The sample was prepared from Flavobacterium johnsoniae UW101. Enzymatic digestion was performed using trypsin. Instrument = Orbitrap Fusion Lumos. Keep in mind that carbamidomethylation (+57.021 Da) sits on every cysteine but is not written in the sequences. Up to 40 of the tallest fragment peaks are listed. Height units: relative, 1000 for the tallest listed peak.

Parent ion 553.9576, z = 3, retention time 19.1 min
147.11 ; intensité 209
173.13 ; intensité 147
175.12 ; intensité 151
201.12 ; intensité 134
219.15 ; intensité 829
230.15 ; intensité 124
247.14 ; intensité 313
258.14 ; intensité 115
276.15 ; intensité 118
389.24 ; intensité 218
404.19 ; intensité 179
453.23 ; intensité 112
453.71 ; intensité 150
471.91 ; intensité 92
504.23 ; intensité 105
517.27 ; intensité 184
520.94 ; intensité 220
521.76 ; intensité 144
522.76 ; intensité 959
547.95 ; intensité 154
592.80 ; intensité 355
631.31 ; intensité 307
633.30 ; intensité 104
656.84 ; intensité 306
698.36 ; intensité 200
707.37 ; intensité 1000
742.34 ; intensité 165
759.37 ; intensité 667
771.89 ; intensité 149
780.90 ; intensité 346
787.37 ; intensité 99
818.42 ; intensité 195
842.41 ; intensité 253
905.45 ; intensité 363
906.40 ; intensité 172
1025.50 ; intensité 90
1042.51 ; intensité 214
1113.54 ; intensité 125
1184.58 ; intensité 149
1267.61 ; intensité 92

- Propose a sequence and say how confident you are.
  {"VFTKAAHSGKEDLEK": "99%"}

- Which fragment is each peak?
  147.11  y1
276.15  y2
389.24  y3
633.30  y5
818.42  y7
905.45  y8
453.23  y8^2+
1042.51  y9
521.76  y9^2+
1113.54  y10
1184.58  y11
592.80  y11^2+
656.84  y12^2+
707.37  y13^2+
471.91  y13^3+
780.90  y14^2+
520.94  y14^3+
247.14  b2
258.14  y2-H2O
698.36  y13-H2O^2+
771.89  y14-H2O^2+
219.15  a2
547.95  prec-H2O^3+
230.15  TK internal
Probably co-isolated: VTM(+15.99)QNLNDR (2+), giving y1 175.12, b2 201.12, y3 404.19, y4 517.27, y5 631.31, y6 759.37, y7 906.40